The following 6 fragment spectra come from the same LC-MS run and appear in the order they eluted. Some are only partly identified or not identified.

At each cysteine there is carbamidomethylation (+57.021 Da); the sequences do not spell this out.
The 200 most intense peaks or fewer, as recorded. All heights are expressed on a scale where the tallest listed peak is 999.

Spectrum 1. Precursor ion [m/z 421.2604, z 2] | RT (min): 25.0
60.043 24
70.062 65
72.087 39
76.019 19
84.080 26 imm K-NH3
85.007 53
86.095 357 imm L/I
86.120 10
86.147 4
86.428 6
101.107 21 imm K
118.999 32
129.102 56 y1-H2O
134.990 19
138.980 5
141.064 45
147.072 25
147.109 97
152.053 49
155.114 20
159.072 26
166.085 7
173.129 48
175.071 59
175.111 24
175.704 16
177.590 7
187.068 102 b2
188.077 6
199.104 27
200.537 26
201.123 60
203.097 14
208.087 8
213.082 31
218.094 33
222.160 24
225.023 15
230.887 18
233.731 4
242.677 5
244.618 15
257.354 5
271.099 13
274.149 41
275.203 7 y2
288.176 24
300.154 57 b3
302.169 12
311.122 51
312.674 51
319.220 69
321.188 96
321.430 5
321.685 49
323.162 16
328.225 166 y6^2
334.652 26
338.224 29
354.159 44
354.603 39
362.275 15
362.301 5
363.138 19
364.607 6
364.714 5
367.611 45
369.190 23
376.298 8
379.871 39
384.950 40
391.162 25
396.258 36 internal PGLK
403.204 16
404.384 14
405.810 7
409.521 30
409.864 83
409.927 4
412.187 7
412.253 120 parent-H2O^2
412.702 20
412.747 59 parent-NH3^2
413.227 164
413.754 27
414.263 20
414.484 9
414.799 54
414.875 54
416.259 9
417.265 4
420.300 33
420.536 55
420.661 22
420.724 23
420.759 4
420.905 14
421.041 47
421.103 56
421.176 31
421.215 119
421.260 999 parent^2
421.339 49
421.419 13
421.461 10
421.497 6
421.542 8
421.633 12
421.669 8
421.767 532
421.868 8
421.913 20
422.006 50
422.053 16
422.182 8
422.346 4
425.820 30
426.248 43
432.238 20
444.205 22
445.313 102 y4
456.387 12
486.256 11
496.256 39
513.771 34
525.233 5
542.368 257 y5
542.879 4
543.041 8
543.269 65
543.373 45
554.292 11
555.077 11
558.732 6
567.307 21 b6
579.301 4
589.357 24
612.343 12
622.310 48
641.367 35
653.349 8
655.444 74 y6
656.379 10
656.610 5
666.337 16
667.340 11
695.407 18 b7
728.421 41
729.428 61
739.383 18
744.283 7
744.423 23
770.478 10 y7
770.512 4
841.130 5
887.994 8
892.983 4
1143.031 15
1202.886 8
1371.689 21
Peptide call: ADLPGLKK, firm, 98%
Mods: none
Observed mass: 840.506 Da

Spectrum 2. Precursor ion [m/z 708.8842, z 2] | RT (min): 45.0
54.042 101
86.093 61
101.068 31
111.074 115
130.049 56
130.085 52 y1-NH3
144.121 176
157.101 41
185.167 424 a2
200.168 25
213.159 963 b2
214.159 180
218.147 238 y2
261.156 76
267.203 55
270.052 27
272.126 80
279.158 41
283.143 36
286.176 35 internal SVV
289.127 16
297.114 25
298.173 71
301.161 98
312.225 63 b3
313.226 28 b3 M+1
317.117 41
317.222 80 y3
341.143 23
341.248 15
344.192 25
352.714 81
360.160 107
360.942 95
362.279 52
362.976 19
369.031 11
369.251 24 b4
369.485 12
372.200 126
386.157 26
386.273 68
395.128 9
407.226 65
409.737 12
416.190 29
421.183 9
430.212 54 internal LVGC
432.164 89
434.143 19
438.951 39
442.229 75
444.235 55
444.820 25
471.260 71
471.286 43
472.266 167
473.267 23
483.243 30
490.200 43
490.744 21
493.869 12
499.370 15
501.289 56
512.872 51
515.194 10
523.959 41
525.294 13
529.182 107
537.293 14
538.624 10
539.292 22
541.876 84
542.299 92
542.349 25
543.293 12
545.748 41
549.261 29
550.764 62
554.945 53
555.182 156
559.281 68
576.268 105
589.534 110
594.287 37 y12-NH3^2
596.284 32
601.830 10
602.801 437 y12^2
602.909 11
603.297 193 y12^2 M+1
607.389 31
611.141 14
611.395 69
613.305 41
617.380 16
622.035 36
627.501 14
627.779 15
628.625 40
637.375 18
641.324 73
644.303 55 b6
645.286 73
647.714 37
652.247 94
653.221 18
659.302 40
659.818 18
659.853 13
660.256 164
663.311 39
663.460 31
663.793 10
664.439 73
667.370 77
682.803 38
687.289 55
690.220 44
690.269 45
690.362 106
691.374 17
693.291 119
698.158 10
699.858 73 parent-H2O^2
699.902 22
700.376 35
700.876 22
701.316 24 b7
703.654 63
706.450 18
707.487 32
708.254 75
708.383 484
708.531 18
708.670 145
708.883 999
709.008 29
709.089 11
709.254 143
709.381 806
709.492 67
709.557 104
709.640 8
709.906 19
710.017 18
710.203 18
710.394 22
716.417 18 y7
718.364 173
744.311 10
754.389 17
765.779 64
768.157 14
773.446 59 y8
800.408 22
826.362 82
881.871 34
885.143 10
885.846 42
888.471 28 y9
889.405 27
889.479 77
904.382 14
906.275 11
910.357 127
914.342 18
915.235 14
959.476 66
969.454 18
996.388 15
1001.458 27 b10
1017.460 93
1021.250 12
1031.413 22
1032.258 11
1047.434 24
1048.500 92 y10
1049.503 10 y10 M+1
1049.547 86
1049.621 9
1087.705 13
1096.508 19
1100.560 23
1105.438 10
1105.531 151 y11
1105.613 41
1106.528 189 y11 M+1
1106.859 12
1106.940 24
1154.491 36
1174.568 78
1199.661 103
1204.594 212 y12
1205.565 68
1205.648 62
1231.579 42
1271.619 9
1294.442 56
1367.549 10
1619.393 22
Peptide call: VLVGCDGVNSVVAK, good, 90%
Mods: only the fixed ones
Source protein: RNA-binding protein 39 (L484_008358, W9S5F8)
Observed mass: 1415.754 Da

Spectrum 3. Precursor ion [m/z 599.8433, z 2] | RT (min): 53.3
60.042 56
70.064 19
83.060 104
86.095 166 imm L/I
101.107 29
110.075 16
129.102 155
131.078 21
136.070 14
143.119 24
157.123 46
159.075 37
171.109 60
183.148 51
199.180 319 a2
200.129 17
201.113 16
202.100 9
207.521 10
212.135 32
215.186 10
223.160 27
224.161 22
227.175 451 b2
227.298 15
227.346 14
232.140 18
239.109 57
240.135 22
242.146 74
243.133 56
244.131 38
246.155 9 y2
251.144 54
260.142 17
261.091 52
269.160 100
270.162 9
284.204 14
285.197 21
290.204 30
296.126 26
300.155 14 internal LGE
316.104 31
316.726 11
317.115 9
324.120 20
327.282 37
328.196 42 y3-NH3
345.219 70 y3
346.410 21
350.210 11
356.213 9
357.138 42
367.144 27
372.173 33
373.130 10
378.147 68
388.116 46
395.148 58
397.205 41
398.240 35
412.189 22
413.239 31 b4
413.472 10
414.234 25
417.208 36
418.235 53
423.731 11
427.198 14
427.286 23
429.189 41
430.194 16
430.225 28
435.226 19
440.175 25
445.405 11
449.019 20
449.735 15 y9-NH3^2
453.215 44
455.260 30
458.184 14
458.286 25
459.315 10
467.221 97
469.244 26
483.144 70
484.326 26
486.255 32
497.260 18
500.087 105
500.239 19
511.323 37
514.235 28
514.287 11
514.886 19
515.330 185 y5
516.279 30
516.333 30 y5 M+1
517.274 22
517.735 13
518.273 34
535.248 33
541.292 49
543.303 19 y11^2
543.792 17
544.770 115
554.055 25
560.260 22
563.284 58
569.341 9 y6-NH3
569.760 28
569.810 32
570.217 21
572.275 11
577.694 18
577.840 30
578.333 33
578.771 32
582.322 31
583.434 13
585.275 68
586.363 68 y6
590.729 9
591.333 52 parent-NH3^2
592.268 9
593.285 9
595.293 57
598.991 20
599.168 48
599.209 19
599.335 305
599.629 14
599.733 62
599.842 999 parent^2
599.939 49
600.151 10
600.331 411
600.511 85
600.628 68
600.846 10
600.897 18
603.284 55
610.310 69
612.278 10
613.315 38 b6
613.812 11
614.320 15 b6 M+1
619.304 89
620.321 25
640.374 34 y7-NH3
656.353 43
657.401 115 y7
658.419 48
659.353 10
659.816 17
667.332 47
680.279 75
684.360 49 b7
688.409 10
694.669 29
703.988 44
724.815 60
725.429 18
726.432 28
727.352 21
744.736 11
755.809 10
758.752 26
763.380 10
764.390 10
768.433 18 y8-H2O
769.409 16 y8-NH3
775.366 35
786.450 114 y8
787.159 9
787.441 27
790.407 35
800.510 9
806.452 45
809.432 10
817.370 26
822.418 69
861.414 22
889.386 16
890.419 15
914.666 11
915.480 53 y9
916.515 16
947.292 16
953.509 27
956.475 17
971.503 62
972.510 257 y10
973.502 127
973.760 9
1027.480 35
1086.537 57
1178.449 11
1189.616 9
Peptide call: LLGEEAAGLVAR, firm, 99%
Mods: none
Source protein: Heat shock 70 kDa protein 17 (L484_017703, W9SM97)
Observed mass: 1197.672 Da

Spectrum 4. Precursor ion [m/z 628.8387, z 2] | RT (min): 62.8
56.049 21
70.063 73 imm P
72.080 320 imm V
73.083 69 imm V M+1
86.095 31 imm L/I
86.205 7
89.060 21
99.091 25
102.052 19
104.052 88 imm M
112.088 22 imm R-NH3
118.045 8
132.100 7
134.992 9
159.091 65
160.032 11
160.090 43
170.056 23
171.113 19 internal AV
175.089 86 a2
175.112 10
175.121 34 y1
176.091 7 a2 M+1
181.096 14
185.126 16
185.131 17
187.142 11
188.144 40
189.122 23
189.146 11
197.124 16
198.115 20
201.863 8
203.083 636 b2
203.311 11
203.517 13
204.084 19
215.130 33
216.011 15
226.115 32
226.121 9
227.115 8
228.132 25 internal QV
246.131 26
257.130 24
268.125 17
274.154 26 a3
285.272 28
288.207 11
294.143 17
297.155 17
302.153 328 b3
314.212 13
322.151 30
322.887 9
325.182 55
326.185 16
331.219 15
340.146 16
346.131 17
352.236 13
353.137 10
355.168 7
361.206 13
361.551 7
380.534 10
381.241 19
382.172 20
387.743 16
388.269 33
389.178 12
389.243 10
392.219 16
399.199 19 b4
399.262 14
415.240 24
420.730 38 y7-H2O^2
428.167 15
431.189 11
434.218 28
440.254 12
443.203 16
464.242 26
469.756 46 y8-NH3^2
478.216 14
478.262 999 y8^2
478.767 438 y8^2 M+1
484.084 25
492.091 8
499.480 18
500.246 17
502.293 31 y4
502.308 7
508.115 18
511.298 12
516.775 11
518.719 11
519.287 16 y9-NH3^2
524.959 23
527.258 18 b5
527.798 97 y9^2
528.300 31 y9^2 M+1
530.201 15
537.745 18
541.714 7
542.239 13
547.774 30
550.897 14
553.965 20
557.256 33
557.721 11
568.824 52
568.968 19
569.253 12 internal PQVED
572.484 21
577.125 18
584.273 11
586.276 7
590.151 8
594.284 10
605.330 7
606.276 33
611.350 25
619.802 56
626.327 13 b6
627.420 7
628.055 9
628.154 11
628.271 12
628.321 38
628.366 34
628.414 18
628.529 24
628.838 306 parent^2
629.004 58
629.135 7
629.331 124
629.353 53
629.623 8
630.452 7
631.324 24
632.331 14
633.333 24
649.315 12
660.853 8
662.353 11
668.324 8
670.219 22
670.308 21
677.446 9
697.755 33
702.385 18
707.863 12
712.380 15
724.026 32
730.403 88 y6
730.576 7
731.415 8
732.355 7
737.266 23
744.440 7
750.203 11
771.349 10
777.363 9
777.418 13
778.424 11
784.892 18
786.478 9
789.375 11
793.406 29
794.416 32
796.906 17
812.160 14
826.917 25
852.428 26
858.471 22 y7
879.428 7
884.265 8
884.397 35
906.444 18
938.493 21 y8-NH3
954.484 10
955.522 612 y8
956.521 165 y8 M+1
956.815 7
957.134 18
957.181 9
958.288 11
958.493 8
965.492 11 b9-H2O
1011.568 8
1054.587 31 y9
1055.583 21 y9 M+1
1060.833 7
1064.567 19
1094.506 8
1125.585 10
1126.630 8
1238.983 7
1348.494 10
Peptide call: MAVPQVEDIVR, firm, 99%
Mods: none
Source protein: Pyruvate dehydrogenase E1 component subunit beta (L484_017497, W9QLJ3)
Observed mass: 1255.663 Da

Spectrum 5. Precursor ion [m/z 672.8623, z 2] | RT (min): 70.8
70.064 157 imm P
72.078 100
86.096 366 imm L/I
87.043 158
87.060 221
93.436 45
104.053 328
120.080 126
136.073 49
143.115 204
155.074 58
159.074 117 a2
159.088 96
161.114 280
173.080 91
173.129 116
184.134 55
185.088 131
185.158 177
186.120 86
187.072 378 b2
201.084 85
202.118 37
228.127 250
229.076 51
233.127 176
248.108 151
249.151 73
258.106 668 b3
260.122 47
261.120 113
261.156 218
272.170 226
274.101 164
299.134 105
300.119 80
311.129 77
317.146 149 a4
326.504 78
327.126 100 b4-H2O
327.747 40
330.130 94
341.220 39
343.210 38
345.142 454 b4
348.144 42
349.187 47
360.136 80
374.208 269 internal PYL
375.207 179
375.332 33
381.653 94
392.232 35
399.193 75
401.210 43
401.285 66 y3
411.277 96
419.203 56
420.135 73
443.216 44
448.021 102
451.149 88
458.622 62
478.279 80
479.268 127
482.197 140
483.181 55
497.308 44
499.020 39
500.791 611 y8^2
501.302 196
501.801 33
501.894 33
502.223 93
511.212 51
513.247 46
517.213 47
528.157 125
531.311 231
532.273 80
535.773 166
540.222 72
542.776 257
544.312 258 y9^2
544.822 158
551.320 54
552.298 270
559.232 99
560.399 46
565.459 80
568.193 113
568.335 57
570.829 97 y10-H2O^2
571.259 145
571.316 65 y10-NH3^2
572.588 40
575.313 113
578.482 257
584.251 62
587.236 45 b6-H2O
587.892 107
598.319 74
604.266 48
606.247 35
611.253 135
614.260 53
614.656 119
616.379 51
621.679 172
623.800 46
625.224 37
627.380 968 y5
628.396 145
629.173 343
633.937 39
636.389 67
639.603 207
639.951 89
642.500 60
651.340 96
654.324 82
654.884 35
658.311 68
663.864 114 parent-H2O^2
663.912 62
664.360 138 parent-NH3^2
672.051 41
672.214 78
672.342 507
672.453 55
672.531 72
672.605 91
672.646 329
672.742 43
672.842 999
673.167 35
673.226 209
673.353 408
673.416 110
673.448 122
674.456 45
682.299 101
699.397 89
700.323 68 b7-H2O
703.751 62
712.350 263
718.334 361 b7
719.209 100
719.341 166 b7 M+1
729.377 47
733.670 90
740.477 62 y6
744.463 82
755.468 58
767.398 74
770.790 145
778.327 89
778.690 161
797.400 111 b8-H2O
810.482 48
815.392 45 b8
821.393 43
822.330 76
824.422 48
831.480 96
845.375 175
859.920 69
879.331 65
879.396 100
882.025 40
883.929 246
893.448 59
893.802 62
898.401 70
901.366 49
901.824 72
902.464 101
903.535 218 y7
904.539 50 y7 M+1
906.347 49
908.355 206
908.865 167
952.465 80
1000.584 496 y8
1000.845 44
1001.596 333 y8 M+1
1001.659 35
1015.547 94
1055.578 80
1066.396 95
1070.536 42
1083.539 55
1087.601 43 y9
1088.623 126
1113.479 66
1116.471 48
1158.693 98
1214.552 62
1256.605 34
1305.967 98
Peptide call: GEASPYLPELLR, good, 90%
Mods: none
Source protein: Ribonuclease (L484_011603, W9RKR0)
Observed mass: 1343.710 Da

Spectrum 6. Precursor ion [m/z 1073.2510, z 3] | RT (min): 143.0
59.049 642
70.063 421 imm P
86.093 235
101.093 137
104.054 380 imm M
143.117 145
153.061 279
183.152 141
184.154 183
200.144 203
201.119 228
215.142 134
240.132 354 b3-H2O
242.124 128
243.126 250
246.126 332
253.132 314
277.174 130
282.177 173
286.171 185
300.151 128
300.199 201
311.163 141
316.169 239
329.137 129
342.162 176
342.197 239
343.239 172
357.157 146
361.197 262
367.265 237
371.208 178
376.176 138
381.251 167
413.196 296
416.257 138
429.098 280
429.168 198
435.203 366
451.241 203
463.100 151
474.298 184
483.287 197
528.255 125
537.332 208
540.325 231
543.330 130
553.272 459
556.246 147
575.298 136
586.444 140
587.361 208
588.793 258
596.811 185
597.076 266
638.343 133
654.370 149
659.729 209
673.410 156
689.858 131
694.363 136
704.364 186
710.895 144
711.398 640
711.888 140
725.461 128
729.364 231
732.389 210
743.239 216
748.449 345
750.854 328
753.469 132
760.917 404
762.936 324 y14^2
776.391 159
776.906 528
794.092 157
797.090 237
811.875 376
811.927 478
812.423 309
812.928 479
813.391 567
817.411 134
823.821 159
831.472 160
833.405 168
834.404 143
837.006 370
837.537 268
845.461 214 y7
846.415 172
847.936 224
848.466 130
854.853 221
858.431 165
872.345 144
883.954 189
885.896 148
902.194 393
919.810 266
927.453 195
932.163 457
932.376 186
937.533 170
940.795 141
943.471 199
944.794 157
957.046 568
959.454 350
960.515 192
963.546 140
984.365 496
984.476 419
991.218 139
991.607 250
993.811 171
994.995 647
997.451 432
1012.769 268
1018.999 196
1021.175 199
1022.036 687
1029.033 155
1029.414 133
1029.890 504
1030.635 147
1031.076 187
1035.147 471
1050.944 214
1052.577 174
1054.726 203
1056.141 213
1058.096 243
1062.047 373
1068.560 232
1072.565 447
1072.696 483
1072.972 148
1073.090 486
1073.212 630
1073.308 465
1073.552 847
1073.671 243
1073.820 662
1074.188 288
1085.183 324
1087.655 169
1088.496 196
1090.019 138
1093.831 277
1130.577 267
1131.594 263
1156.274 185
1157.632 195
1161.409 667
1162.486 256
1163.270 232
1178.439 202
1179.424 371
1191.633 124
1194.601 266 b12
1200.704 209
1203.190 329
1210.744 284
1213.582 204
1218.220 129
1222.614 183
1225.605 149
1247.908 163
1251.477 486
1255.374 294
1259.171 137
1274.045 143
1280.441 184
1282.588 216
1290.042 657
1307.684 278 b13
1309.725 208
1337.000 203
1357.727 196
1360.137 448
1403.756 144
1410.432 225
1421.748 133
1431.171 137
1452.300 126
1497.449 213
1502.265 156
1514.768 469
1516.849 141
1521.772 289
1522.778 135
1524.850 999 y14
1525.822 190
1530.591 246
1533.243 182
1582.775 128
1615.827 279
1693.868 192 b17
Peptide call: LSGSVSSQYLTALLMAAPLALGDIEIEIVDK, tentative, 60%
Observed mass: 3216.731 Da

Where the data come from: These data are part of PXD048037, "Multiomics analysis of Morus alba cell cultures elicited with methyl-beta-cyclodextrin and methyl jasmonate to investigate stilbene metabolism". Derived from Morus alba. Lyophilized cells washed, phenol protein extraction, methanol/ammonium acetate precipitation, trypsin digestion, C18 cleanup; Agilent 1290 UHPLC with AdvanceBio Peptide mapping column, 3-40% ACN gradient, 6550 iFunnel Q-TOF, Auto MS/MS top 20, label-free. The digestion used trypsin. Measured on 6550 iFunnel Q-TOF LC/MS (CID).